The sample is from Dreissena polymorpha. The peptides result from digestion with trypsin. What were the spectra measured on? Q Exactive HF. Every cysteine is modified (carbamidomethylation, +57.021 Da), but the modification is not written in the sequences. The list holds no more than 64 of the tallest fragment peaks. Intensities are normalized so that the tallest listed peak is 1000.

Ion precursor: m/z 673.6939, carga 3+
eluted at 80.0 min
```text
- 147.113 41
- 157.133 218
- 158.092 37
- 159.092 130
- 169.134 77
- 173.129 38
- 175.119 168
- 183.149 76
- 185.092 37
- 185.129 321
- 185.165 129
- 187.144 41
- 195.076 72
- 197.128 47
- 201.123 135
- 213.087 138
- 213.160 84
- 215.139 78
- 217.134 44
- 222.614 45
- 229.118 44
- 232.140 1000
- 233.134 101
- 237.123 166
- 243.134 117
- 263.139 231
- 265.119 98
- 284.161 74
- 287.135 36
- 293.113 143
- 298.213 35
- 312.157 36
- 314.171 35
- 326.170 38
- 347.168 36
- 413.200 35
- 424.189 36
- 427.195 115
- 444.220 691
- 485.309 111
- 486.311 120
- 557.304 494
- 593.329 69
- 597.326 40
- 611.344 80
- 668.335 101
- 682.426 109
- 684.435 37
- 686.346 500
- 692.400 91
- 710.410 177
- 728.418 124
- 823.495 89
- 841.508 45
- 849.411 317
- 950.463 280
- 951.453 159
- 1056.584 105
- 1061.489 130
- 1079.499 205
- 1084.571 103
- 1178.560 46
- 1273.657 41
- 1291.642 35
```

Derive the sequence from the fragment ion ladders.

With a charge of 3+, the precursor at m/z 673.6939 amounts to 2018.060 Da as a neutral molecule.

Reading from the C-terminal end, the y series starts at water plus a proton (19.018):
y1 175.119: +156.101 = R
y2 232.140: +57.021 = G
y3 347.168: +115.028 = D
y4 444.220: +97.052 = P
y5 557.304: +113.084 = L/I
y6 686.346: +129.042 = E
y7 849.411: +163.065 = Y
y8 950.463: +101.052 = T
y9 1079.499: +129.036 = E
y10 1178.560: +99.061 = V
y11 1291.642: +113.082 = L/I
Going from the last y ion to the whole peptide (MH+): 727.43 = a stretch of undetermined residues

b series, N-terminal residue first, counted from a proton (1.007):
b2 185.129: +184.122 = maybe A + L/I; order not shown
b3 298.213: +113.084 = L/I
b? 728.418: +430.205 = a stretch of undetermined residues
b? 841.508: +113.090 = L/I

The steps fix (184.122 Da)L(430.205 Da)LVETYELPDGR, where a mass stands for residues that they leave open. Mass does not tell L from I, so L stands for either.

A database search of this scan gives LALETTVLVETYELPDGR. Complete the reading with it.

184.122 Da is LA, whose residues add up to 184.121.
430.205 Da is ETTV, whose residues add up to 430.206.
Its calculated mass is 2018.057 Da, and the precursor gives 2018.060.

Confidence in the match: firm, 99%
Fragment matches: a2 157.133, y1-17 158.092, int(TV-28) 173.129, y1 175.119, int(PD-28) 185.092, b2 185.129, int(VL-28) 185.165, int(TV) 201.123, int(PD) 213.087, int(VL) 213.160, int(LE-28) 215.139, y4^2+ 222.614, int(VE) 229.118, y2 232.140, int(TY-28) 237.123, int(LE) 243.134, int(TY) 265.119, int(YE) 293.113, b3 298.213, int(ALE) 314.171, int(LPD) 326.170, y3 347.168, y4-17 427.195, y4 444.220, y5 557.304, b6-18 611.344, y6-18 668.335, y6 686.346, b7-18 710.410, b7 728.418, b8-18 823.495, b8 841.508, y7 849.411, y8 950.463, y9-18 1061.489, y9 1079.499, y10 1178.560, y11 1291.642